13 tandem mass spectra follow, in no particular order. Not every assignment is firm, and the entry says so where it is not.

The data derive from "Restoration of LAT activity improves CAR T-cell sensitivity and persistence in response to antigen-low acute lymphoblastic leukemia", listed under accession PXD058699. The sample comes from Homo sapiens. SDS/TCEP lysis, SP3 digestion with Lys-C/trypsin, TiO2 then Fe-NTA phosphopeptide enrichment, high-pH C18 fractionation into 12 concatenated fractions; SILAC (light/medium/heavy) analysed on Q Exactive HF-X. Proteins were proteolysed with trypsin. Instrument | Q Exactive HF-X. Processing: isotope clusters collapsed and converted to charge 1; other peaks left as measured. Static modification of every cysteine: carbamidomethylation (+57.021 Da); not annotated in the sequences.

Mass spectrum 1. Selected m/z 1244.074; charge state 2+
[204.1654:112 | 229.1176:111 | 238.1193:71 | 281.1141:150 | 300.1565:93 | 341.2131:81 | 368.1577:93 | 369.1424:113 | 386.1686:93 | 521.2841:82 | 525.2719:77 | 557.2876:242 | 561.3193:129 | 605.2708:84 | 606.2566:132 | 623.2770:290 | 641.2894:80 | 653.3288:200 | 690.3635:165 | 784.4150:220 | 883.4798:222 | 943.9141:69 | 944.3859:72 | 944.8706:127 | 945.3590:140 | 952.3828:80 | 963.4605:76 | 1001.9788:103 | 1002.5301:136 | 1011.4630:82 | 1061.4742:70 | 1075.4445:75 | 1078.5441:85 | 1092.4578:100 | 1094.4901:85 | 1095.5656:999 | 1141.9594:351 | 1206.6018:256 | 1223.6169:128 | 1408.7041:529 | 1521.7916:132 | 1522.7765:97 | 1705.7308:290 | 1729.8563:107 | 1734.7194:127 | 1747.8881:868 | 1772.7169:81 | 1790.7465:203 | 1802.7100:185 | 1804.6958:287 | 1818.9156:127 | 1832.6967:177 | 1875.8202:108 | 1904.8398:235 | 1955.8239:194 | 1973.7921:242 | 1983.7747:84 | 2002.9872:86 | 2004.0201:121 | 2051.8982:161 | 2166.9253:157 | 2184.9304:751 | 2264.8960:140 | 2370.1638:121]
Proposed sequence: no peptide assigned

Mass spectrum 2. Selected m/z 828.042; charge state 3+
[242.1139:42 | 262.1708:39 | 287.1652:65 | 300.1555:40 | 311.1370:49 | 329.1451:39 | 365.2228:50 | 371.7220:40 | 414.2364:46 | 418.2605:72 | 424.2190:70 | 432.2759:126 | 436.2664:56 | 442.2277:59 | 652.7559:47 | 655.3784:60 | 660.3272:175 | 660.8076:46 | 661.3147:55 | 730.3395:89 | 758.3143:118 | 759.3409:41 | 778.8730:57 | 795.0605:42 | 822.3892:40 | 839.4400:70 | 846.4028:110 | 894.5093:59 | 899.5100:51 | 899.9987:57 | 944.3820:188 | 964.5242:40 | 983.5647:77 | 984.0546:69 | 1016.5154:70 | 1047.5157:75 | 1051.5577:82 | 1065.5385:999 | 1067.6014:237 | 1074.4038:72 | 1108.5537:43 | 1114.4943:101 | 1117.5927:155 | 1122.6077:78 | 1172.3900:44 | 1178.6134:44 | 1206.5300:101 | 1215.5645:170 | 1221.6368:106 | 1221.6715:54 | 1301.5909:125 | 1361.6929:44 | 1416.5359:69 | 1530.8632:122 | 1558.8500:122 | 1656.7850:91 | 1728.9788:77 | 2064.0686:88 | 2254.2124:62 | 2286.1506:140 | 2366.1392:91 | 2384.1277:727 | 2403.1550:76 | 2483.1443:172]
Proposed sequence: unknown

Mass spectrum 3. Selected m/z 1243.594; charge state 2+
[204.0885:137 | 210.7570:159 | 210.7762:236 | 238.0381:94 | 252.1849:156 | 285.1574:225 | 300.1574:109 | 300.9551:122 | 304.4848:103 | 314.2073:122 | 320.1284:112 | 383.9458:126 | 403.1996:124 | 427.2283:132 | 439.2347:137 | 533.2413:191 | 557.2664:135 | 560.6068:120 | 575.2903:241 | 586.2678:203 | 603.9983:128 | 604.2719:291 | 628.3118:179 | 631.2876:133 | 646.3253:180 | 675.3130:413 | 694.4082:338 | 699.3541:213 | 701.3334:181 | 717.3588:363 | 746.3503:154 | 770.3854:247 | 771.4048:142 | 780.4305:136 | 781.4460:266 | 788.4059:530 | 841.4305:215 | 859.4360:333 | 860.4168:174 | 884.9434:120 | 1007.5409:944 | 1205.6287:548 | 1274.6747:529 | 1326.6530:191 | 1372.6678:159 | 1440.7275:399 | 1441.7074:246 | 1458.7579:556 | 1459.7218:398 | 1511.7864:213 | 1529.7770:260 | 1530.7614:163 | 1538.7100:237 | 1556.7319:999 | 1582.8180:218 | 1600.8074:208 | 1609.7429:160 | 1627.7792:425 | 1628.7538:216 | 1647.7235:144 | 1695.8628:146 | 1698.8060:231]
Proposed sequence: no reliable match

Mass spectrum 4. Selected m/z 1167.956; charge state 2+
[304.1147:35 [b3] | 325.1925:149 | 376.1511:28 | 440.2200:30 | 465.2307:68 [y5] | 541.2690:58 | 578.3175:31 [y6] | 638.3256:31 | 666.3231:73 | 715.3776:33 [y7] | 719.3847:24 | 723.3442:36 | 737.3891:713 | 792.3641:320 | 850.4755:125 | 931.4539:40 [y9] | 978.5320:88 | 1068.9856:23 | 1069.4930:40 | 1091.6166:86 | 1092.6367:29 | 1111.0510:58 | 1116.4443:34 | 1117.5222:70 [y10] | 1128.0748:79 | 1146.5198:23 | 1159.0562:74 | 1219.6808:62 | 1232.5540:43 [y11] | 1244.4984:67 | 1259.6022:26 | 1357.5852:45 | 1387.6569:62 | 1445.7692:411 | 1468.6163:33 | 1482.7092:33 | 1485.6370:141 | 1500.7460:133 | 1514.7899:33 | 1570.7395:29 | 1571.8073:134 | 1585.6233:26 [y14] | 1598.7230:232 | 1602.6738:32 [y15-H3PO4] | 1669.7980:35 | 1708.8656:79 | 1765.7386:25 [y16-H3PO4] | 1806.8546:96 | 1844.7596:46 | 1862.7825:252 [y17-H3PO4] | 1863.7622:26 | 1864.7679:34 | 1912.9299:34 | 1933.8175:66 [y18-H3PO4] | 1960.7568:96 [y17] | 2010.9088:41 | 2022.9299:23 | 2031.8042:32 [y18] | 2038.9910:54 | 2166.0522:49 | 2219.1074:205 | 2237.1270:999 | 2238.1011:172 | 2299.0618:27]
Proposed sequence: TSDAPYDS(ph)ADDWSEHISSSGK (highly likely)

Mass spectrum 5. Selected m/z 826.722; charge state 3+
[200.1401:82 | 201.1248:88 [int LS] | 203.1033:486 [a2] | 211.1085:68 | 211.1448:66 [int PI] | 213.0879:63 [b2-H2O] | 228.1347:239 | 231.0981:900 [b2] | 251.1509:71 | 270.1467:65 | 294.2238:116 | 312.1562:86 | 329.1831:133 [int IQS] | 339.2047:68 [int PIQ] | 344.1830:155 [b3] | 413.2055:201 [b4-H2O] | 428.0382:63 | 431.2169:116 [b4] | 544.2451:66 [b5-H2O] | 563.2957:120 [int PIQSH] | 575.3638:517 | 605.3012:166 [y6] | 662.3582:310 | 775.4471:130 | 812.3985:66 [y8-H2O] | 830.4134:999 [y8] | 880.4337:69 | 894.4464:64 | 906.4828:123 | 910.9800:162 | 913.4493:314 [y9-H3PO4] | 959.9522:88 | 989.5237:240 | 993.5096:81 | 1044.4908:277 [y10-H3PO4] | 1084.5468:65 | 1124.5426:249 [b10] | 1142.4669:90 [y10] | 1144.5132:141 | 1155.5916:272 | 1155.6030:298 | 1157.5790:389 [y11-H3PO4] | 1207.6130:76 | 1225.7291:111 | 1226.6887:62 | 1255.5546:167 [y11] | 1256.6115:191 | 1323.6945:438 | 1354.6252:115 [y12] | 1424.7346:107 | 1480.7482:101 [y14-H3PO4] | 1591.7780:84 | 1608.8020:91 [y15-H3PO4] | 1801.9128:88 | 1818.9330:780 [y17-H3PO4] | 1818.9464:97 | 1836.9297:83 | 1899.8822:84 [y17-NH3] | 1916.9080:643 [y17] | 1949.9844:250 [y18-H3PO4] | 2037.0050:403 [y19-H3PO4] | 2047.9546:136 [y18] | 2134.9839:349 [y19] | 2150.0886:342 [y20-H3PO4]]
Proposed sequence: TELSMPIQSHVIMT(ph)PQSQSAGR (almost certain)

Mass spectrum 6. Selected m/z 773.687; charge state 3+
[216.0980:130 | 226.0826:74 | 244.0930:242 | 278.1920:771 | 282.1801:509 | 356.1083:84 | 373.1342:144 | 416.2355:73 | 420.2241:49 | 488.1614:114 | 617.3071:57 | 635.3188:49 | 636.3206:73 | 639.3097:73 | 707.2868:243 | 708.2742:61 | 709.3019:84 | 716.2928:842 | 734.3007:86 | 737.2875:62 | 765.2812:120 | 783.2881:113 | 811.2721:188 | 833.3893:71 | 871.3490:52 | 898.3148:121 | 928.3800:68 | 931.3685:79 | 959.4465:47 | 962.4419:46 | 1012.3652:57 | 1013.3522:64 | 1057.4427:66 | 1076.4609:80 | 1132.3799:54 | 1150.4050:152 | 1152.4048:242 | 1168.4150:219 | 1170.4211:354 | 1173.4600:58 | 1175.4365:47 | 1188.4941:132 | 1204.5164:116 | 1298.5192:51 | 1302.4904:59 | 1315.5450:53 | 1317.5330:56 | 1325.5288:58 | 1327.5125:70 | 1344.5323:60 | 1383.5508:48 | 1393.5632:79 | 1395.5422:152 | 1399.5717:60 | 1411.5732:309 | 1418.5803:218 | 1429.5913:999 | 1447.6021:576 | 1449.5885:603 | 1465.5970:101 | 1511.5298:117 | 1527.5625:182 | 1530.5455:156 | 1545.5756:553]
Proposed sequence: no reliable match

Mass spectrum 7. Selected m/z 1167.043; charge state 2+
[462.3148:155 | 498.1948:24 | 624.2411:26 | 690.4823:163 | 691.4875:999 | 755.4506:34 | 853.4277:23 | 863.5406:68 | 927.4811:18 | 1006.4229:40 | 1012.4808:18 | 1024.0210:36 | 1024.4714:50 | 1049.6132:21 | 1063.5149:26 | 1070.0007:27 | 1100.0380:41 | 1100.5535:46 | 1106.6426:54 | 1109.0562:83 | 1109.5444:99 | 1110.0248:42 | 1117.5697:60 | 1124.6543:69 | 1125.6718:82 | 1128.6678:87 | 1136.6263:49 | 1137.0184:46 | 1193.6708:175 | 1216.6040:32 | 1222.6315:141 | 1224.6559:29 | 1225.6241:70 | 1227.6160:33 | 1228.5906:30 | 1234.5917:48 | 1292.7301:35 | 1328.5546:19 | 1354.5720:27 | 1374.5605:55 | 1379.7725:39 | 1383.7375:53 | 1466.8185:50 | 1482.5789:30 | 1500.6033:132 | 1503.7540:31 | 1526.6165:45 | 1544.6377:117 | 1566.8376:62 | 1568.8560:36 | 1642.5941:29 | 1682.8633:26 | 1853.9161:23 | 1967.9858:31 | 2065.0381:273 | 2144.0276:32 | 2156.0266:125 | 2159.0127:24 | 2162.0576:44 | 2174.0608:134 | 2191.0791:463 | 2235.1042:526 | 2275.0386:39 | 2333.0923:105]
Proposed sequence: no reliable match

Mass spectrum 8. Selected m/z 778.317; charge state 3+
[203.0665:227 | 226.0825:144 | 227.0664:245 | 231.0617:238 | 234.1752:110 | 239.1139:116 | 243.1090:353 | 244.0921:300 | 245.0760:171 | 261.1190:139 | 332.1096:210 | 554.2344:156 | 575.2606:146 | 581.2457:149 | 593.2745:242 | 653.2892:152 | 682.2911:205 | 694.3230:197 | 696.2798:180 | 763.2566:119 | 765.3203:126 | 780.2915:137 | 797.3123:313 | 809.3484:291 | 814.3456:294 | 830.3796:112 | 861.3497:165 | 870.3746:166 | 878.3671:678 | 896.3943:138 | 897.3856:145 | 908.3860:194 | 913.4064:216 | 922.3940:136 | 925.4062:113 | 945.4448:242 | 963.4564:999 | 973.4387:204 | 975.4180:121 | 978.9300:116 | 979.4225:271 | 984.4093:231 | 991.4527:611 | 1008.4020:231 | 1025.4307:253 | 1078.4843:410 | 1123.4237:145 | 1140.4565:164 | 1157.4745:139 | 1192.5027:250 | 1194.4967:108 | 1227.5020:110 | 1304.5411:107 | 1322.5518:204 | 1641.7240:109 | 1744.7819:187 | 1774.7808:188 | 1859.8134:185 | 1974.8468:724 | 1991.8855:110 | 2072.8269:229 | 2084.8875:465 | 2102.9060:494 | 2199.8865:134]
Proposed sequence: not identified

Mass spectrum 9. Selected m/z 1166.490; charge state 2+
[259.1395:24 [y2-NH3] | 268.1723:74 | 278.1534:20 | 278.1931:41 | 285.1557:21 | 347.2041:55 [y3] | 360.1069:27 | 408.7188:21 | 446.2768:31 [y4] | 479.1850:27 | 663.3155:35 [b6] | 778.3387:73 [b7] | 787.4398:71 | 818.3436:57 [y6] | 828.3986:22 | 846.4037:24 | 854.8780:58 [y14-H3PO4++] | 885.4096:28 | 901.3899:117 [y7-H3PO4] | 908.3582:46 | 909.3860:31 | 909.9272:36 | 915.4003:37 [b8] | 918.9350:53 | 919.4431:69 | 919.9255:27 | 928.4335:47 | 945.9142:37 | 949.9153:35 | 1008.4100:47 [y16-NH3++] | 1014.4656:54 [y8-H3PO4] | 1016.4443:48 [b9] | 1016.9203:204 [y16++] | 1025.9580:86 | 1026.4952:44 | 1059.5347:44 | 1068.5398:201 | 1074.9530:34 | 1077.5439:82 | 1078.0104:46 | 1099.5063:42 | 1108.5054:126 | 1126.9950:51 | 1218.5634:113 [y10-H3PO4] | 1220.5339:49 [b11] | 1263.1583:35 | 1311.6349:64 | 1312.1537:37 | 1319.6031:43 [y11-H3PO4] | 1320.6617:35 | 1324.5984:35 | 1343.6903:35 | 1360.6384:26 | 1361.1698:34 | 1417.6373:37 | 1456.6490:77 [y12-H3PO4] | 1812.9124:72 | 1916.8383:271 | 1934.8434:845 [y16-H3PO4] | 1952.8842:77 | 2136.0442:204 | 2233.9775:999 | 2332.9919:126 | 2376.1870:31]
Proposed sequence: IADPEHDHTGFLT(ph)EY(ph)VATR (almost certain)

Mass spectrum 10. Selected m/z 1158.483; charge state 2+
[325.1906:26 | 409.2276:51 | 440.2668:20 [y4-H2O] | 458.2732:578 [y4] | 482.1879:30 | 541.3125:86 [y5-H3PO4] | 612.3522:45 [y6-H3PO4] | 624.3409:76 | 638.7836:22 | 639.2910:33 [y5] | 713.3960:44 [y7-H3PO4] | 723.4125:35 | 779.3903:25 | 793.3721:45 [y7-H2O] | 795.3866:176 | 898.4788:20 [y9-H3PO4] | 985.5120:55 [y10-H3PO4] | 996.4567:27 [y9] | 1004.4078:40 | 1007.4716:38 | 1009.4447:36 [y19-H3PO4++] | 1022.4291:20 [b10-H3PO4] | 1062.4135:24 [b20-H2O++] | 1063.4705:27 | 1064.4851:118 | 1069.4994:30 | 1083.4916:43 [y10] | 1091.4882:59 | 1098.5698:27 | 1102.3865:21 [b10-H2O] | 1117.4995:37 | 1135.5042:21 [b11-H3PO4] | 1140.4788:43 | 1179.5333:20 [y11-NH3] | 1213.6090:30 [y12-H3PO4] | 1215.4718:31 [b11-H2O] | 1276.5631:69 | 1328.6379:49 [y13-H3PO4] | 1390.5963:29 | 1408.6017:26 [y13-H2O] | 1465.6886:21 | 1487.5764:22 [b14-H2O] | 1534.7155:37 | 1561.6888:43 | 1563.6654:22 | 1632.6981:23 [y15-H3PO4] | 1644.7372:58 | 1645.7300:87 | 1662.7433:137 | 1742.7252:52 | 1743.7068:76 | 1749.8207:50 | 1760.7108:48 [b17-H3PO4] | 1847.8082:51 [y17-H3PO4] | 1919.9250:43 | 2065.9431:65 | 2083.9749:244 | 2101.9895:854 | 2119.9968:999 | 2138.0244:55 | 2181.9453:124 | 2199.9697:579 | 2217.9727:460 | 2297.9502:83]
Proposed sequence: EAGLSQS(ph)HDDLSNATAT(ph)PSVR (about even) or EAGLS(ph)QSHDDLSNATAT(ph)PSVR (about even)
Positional isomers that this scan does not fully resolve.

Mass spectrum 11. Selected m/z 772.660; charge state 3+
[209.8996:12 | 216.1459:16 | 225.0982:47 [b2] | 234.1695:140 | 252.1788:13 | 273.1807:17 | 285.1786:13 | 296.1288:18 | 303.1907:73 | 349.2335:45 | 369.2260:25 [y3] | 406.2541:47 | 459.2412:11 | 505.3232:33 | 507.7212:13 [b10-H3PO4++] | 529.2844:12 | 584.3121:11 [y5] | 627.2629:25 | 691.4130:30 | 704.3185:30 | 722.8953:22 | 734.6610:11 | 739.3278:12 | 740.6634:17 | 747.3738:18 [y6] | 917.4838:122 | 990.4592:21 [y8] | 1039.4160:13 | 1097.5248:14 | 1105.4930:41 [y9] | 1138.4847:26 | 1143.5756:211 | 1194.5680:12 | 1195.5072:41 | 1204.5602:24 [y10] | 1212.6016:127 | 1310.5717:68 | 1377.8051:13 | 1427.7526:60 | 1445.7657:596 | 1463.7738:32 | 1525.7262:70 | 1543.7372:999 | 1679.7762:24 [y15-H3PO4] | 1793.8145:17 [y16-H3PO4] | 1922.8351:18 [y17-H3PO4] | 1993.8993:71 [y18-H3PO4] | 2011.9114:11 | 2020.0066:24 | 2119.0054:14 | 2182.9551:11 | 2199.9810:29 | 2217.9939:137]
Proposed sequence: SHAENPTAS(ph)HVDNEYSQPPR (more likely than not) or SHAENPT(ph)ASHVDNEYSQPPR (less likely)
Positional isomers that this scan does not fully resolve.

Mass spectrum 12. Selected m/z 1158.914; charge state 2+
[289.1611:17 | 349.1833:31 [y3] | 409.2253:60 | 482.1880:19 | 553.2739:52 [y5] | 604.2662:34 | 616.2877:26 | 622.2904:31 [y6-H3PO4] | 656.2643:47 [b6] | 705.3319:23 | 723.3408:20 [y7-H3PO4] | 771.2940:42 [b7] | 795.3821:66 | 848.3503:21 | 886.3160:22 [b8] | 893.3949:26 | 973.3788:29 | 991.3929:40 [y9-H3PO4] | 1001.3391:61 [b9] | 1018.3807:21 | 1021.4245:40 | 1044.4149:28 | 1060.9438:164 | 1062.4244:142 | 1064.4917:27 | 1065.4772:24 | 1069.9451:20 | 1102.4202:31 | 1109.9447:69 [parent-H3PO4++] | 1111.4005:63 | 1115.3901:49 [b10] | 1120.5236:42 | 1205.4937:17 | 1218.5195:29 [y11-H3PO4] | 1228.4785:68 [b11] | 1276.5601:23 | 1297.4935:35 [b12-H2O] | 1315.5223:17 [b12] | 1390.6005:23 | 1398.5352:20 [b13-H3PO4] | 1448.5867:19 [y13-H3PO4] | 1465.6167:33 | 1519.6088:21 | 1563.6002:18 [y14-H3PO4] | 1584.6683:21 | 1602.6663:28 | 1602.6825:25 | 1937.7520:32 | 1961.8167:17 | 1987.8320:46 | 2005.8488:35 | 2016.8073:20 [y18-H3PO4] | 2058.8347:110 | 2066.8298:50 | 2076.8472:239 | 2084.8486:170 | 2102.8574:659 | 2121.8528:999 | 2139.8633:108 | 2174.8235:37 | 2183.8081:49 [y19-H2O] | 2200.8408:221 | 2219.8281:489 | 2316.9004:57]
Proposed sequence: DSTSQHDDDNIST(ph)TS(ph)GFSSR (about even) or DSTSQHDDDNIS(ph)TTS(ph)GFSSR (less likely)
Positional isomers that this scan does not fully resolve.

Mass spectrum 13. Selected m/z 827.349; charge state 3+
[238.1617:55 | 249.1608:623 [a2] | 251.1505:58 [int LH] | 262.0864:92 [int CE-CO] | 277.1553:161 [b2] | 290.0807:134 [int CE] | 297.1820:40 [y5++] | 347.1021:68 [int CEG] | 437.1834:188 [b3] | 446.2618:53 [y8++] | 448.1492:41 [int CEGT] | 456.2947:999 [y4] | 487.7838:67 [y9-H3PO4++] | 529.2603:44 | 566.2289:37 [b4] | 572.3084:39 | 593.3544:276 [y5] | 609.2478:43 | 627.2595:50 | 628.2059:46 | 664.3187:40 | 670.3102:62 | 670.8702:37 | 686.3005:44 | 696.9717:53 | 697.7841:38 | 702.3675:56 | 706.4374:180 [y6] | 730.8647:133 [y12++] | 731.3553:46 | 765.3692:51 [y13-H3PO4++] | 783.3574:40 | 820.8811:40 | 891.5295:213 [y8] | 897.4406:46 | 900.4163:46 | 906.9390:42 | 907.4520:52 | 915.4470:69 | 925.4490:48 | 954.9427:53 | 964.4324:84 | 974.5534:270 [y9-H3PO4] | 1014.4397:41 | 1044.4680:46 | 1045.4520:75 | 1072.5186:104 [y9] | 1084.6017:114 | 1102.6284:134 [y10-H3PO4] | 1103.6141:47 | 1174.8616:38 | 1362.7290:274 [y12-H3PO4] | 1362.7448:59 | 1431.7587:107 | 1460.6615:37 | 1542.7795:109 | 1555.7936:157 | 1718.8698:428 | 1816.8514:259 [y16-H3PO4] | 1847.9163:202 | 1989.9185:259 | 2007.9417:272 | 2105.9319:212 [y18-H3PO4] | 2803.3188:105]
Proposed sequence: YLCEGTES(ph)PYQT(ph)GQLHPAIR (almost certain)